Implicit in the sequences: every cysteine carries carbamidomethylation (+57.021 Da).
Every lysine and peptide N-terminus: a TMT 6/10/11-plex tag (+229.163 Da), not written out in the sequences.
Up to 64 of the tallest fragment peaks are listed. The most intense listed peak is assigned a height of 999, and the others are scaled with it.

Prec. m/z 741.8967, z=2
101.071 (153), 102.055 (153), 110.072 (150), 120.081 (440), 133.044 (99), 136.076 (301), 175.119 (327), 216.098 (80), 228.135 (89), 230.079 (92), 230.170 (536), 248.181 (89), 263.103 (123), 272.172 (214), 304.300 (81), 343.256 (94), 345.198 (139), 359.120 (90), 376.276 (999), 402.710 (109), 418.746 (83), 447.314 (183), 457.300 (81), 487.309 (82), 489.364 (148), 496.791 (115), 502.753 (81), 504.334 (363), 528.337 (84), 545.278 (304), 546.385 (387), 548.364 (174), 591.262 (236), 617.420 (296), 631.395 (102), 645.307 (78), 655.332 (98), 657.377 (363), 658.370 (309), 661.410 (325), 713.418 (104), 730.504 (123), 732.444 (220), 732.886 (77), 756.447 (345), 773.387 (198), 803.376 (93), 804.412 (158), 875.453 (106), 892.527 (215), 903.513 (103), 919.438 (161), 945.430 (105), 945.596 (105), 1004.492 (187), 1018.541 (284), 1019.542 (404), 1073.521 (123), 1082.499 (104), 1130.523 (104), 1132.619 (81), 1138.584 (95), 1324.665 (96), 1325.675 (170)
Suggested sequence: DMDLSQYIIR 0.90
Mods: only the fixed ones
Error: +2.5 ppm
Share of listed intensity explained: 20%
Bond coverage: 5 of 9
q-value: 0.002
Protein match: RNA cytidine acetyltransferase (Nat10, A6HNS0)
Neutral mass: 1481.779 Da
Stretches of unproven order: M2-D3, L4-Q6
Annotated peaks: 175.119 y1 | 892.527 y7 | 1138.584 y9 | 345.198 b1 | 591.262 b3 | 919.438 b6 | 1082.499 b7 | 732.886 precursor-18(2+) | 101.071 immonium Q | 136.076 immonium Y | 230.170 cleaved tag

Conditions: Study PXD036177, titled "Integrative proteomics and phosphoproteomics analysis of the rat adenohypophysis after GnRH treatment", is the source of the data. The origin of the sample is Rattus norvegicus. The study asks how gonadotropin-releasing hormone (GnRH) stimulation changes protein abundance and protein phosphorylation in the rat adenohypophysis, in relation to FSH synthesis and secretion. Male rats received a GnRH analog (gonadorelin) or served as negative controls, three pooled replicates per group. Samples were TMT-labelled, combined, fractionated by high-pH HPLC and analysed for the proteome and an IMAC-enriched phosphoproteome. Recorded for this sample: material: adenohypophysis; multiplexed conditions: negative control and GnRH (gonadorelin) treated. Proteins were cut into peptides with trypsin. Instrument: Q Exactive HF, HCD.